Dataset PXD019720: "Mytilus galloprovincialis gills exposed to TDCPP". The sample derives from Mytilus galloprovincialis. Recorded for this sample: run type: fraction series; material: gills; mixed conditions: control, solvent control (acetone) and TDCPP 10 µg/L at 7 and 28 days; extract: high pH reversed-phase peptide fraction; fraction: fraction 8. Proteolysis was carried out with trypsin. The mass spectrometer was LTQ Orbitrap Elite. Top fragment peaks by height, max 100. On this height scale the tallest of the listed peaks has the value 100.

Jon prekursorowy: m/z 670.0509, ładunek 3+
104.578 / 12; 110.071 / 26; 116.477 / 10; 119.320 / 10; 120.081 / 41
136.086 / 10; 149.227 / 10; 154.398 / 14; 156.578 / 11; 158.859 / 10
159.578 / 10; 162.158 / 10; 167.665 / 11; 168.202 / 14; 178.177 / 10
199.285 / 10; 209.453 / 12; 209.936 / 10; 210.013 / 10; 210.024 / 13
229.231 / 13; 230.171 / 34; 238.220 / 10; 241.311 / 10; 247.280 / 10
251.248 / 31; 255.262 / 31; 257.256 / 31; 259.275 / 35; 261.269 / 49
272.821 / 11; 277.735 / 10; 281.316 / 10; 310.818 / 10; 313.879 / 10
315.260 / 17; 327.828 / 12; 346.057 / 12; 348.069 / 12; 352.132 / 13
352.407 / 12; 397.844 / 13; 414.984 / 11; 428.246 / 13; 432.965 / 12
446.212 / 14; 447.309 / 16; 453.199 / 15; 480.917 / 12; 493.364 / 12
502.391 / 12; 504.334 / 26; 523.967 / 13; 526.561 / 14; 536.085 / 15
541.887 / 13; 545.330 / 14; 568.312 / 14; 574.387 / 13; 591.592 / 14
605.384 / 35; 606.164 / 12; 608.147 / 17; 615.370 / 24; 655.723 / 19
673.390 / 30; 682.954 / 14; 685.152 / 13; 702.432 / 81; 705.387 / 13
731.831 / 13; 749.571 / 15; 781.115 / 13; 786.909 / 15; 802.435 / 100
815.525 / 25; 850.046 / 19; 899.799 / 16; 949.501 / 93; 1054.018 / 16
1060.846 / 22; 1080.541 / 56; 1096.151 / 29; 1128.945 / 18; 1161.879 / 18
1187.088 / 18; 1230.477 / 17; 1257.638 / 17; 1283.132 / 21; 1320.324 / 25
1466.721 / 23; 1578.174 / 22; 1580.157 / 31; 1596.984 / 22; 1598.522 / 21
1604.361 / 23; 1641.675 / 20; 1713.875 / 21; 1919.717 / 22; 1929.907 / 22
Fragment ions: y2 = 447.309, y3 = 504.334, y4 = 605.384, y5 = 702.432, y6 = 815.525, b3 = 545.330, b4 = 673.390, b5 = 802.435, b6 = 949.501, b7 = 1080.541, a1 = 315.260, Imm-F = 120.081, cleaved tag = 230.171
Shortlist:
- (+229.16)-LAMQEFMILPTGAK(+229.16), 99%
Chemical formula: C86[13C]8H156N18[15N]2O23S2
Theoretical neutral mass: 2007.1303 Da
Intensity explained: 29%
Bond coverage: 10 of 13
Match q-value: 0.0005